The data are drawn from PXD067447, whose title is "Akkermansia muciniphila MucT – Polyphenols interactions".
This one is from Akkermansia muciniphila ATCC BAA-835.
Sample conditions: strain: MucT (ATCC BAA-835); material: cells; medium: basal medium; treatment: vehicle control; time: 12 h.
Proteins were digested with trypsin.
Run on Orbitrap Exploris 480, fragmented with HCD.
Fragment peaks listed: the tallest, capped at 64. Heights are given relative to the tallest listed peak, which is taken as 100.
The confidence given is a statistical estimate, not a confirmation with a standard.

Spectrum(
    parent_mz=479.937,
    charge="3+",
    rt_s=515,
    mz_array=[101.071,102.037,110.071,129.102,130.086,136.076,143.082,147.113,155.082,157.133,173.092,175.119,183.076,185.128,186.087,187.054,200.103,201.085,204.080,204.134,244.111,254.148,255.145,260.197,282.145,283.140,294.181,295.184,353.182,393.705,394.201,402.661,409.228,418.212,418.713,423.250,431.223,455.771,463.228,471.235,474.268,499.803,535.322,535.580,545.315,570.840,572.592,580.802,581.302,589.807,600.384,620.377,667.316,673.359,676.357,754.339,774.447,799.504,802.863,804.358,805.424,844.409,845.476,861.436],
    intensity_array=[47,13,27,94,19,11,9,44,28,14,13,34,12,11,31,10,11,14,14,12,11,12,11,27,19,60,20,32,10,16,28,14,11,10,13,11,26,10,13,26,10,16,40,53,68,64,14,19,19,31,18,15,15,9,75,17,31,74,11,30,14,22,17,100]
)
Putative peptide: HLREHYVKDLK (confidence 90%)
Modifications: none
Explained intensity: 19%
Bonds covered: 4 of 10
Protein: Ribose-phosphate pyrophosphokinase (prs, B2UL20)
Residues: 151-161
Species: Akkermansia muciniphila
Residues whose order the peaks leave open: H1-H5, V7-D9
Explained peaks: 147.113: y1 | 260.197: y2 | 673.359: b5 | 418.713: b6²⁺ | 589.807: b9²⁺ | 129.102: y1-H2O | 130.086: y1-NH3 | 580.802: b9-H2O²⁺ | 110.071: immonium H | 136.076: immonium Y | 581.302: b9-H2O²⁺ 13C